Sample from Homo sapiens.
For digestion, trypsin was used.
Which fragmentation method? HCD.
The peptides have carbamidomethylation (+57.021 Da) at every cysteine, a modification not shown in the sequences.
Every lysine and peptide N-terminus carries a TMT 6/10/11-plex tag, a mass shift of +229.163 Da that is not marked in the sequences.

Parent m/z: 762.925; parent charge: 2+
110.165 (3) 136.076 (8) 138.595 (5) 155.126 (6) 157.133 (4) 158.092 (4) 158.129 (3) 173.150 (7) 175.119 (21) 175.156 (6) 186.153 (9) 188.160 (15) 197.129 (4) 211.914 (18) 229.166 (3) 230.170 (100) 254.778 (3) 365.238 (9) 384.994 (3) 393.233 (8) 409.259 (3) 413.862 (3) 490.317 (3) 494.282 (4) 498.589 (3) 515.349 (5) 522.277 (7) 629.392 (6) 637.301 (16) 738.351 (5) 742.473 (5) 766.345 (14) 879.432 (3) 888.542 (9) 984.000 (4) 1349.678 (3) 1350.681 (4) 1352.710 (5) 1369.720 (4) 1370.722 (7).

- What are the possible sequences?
  YEDEINKR, 99%

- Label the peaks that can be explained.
    136.076 Imm-Y
  158.092 y1-NH3
  175.119 y1
  230.170 tag ion
  365.238 a1
  393.233 b1
  494.282 a2
  515.349 y2-NH3
  522.277 b2
  629.392 y3-NH3
  637.301 b3
  738.351 a4
  742.473 y4-NH3
  766.345 b4
  879.432 b5
  888.542 y5

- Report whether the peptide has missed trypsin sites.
  Cleavage did not occur after K7; the total is 1.